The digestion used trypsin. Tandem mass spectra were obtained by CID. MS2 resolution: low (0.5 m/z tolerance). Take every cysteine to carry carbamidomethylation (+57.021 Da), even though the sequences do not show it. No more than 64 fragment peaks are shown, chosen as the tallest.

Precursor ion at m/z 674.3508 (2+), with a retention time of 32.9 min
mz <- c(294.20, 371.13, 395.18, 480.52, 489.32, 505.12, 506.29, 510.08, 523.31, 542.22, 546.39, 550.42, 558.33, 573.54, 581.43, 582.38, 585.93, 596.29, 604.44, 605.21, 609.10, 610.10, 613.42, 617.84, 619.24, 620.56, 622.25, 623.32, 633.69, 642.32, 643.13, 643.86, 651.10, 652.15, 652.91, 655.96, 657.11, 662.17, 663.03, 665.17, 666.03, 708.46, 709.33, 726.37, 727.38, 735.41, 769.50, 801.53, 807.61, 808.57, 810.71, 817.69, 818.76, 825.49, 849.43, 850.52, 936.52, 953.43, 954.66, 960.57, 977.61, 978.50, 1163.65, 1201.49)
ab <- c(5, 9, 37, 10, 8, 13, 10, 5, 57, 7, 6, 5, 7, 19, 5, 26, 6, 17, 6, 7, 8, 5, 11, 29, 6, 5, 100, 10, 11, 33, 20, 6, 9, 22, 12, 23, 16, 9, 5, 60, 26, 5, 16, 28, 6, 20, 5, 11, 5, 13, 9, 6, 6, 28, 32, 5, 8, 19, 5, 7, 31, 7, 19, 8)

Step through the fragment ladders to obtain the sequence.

From precursor m/z 674.3508 and charge 2+, the neutral mass comes to 1346.687 Da.

In the y series, reading runs from the C-terminus and begins at water plus a proton (19.018):
y2 294.20: +275.18 = maybe C(+57.02) + D, or F + K/Q, or K/Q + M(+15.99); order not shown
y3 395.18: +100.98 = T
y4 523.31: +128.13 = K/Q
y5 622.25: +98.94 = V
y6 735.41: +113.16 = L/I
y7 849.43: +114.02 = N
y8 977.61: +128.18 = K/Q
y? 1163.65: +186.04 = maybe W, or A + D, or E + G, or S + V; order not shown
Whole peptide (MH+) minus the last y ion: 184.04 = maybe A + L/I, or P + S; order not shown

b series (read from the N-terminus; start 1.007, a proton):
b? 371.13: +370.12 = an unresolved gap
b? 613.42: +242.29 = maybe E + L/I, or K/Q + N; order not shown
b? 726.37: +112.95 = L/I
b? 825.49: +99.12 = V
b? 953.43: +127.94 = K/Q
b? 1201.49: +248.06 = maybe F + T, or M(+15.99) + T; order not shown
Last b -> MH+ - H2O (whole peptide): 128.19 = K/Q

b 1201.49 plus y 294.20 differs from the neutral mass plus two protons by 146.99 = maybe F, or M(+15.99)

From these steps alone: [gap 184.04][gap 186.04](K/Q)NLV(K/Q)T[gap 146.99](K/Q). Leu and Ile weigh the same, so both are written L.

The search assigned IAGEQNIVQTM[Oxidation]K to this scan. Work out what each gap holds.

IA accounts for the 184.04 gap (calc. 184.121).
GE accounts for the 186.04 gap (calc. 186.064).
M[Oxidation] accounts for the 146.99 gap (calc. 147.035).
Its calculated mass is 1346.686 Da, and the precursor gives 1346.687.

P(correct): 99%
Matched peaks: 294.20 (y(2)); 371.13 (b(4)); 395.18 (y(3)); 489.32 (y(8)²⁺); 523.31 (y(4)); 582.38 (y(10)²⁺); 596.29 (b(6)-NH3); 604.44 (y(5)-H2O); 605.21 (y(5)-NH3); 613.42 (b(6)); 617.84 (y(11)²⁺); 622.25 (y(5)); 623.32 (y(5) iso1); 665.17 (precursor-H2O²⁺); 708.46 (b(7)-H2O); 709.33 (b(7)-NH3); 726.37 (b(7)); 727.38 (b(7) iso1); 735.41 (y(6)); 807.61 (b(8)-H2O); 825.49 (b(8)); 849.43 (y(7)); 850.52 (y(7) iso1); 936.52 (b(9)-NH3); 953.43 (b(9)); 960.57 (y(8)-NH3); 977.61 (y(8)); 978.50 (y(8) iso1); 1163.65 (y(10)); 1201.49 (b(11))